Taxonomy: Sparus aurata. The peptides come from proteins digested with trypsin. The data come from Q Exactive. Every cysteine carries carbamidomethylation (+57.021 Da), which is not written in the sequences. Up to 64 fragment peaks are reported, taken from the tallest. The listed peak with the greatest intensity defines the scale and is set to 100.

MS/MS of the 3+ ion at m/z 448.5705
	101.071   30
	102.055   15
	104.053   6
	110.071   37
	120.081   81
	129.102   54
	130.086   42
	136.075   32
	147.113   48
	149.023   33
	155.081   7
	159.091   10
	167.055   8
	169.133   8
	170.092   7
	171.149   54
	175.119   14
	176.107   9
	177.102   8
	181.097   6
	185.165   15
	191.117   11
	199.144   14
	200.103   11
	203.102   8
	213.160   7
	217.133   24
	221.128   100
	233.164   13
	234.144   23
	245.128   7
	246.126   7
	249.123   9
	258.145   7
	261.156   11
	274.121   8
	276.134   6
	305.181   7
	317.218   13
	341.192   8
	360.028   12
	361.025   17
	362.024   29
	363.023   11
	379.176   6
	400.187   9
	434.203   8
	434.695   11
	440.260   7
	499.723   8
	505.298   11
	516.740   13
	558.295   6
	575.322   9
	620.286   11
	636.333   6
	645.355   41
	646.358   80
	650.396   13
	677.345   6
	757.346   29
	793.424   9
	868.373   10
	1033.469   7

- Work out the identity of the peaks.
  {"101.071": "imm. Q", "102.055": "imm. E", "110.071": "imm. H", "120.081": "imm. F", "129.102": "y1-18", "130.086": "y1-17", "147.113": "y1", "171.149": "a2", "199.144": "b2", "234.144": "y2", "246.126": "y4^2", "379.176": "y6^2", "434.203": "y7-18^2", "434.695": "y7-17^2", "516.740": "y8^2", "620.286": "y5", "757.346": "y6", "868.373": "y7-17"}

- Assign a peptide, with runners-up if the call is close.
  VVIFQHEQESK 99%

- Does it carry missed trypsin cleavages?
  None.

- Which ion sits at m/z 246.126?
  The annotation at m/z 246.126 is y4^2, which stands for the last 4 residues (QESK), charge 2+.